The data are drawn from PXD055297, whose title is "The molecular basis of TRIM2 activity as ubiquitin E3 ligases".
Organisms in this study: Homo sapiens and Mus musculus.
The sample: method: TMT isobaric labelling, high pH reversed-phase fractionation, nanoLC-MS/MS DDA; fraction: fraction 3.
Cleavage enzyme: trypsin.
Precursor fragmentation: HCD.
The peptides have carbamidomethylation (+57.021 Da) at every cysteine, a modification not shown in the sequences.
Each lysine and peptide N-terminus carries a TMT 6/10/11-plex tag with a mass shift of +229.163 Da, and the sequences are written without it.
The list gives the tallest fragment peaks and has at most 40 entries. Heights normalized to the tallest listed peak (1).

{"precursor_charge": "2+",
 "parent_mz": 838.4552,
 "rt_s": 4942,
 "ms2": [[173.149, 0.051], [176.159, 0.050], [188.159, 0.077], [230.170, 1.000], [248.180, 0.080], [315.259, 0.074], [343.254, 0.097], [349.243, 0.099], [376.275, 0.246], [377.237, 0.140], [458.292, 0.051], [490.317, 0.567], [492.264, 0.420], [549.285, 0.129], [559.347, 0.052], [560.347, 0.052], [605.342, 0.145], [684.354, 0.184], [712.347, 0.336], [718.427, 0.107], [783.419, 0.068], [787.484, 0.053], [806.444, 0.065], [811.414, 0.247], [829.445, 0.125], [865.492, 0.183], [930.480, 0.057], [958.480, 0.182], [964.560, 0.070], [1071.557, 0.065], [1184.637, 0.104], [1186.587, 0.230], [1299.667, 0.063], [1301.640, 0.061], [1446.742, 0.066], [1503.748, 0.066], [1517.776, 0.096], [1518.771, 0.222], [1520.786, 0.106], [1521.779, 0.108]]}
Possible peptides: {"FDGYVFLDNK": "high, 99%"}
Modifications: only the fixed ones
Molecular formula: C74[13C]8H120N14[15N]2O21
Explained intensity: 76%
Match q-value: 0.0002
Neutral mass: 1674.896 Da
Stretches of unproven order: none
Identified fragments: 230.17 = whole tag, 349.24 = a1, 376.28 = y1, 377.24 = b1, 490.32 = y2, 492.26 = b2, 549.29 = b3, 605.34 = y3, 684.35 = a4, 712.35 = b4, 718.43 = y4, 783.42 = a5, 811.41 = b5, 829.45 = p-H2O^2, 865.49 = y5, 958.48 = b6, 964.56 = y6, 1071.56 = b7, 1184.64 = y8, 1186.59 = b8, 1299.67 = y9